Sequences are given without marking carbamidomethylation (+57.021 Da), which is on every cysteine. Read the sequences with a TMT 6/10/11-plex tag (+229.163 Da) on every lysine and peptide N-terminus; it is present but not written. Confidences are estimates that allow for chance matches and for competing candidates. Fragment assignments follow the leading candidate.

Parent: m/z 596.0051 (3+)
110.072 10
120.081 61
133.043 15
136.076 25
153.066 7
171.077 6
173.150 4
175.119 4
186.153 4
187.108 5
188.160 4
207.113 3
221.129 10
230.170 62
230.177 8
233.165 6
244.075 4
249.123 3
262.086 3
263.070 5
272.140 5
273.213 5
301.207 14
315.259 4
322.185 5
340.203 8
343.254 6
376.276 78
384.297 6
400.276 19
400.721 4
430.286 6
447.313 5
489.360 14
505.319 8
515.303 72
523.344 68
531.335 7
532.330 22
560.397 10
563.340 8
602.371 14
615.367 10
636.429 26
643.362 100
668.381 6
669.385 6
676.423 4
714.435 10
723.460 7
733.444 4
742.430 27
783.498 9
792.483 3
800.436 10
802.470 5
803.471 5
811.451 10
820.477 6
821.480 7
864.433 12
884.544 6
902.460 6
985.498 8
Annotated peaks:
y1 +K: 376.28
y2 +F: 523.34
y3 +L: 636.43
y4 +F: 783.50
y5 +T: 884.54
b1 +A: 301.21
b2 +V: 400.28
b3 +D: 515.30
b4 +Q: 643.36
b5 +V: 742.43
b6 +C: 902.46
b7-18: 985.50
a1: 273.21
a4: 615.37
a5: 714.44
internal TF-28: 221.13
internal CT-18: 244.08
internal TF: 249.12
internal CT: 262.09
imm. F: 120.08
imm. C(cam): 133.04
intact tag: 230.17
Candidate: AVDQVCTFLFK
Match confidence: 0.99
Other contenders: none
Molecular formula: C77[13C]8H134N16[15N]2O21S
Calculated monoisotopic mass: 1784.9901 Da
Precursor error: +1.9 ppm
Explained intensity: 67%
Bond coverage: 10 of 10
Protein: E3 ubiquitin-protein ligase RNF113A (RNF113A, O15541)
Species: Homo sapiens
Observed mass: 1784.993 Da

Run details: Sample source (organism): Homo sapiens. Digestion protease: trypsin. Fragmentation was carried out by HCD, with Q Exactive HF as the instrument.